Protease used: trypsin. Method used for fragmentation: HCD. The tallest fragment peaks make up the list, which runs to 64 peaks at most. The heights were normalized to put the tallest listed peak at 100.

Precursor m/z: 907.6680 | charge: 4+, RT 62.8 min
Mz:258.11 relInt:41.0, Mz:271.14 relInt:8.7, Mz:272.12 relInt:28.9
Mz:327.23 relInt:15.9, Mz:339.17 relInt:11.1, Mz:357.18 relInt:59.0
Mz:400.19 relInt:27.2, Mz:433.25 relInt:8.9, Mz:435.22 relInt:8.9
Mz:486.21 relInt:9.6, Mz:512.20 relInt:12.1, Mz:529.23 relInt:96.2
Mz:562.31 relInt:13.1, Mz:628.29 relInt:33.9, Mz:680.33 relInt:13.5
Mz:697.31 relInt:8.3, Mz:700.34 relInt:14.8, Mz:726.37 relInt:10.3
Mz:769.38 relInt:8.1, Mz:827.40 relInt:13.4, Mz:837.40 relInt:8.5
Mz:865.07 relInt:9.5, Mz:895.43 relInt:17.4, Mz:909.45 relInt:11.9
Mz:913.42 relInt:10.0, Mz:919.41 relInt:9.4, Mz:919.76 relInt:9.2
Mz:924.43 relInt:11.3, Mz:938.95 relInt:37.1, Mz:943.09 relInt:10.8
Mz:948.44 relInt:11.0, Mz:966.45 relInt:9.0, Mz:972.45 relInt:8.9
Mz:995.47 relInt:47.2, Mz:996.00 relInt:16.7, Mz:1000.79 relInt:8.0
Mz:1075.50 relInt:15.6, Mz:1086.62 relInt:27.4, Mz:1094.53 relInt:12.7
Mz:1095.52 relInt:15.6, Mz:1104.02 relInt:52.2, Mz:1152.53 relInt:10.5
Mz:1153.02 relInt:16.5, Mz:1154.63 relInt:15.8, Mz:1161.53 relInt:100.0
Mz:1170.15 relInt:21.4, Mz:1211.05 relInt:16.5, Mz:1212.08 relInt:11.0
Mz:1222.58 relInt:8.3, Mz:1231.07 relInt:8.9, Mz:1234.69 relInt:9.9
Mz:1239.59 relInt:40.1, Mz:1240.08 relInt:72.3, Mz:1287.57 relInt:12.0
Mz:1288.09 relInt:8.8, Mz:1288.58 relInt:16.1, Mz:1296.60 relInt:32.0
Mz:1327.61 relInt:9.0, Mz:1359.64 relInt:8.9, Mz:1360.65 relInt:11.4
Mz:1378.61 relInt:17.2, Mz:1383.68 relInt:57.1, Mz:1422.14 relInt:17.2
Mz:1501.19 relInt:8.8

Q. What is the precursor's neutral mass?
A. 3626.643 Da, found by subtracting 1.00728 from the m/z and multiplying the difference by 4.

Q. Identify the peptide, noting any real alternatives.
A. (carb)-EVQEVSASYNGVDGC(cam)LSSTLEHQVASHHQSSNK (99%)

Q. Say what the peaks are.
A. 1161.53 = y21++, 529.23 = b4+, 357.18 = internal-VQE, 1104.02 = y20++, 995.47 = y9+, 258.11 = internal-QE, 1239.59 = y23++, 938.95 = y17++, 628.29 = b5+, 1296.60 = y24++, 272.12 = b2+, 400.19 = b3+, 895.43 = y16++, 1153.02 = y21-NH3++, 1211.05 = y22++, 1288.58 = b12-H2O+, 1075.50 = y19++, 1095.52 = y20-NH3++, 700.34 = y6+, 680.33 = y12++, 1094.53 = y10+, 512.20 = b4-NH3+, 924.43 = y8+, 339.17 = internal-VQE-H2O, 1152.53 = y32+++, 1359.64 = y12+, 435.22 = y4+, 1231.07 = y23-NH3++, 1288.09 = y24-NH3++, 271.14 = internal-NGV, 837.40 = y7+, 697.31 = b6-H2O+, 1222.58 = y11+, 1000.79 = y28+++

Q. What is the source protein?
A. E3 SUMO-protein ligase PIAS1 (PIAS1, O75925), residues 421 to 453.

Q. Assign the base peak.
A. It is y21++ at m/z 1161.53: the last 21 residues (DGCLSSTLEHQVASHHQSSNK), charge 2+.

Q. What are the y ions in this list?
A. y4, y6, y7, y8, y9, y10, y11, y12, y16, y17, y19, y20, y21, y22, y23, y24, y28 and y32.

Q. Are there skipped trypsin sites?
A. It has none.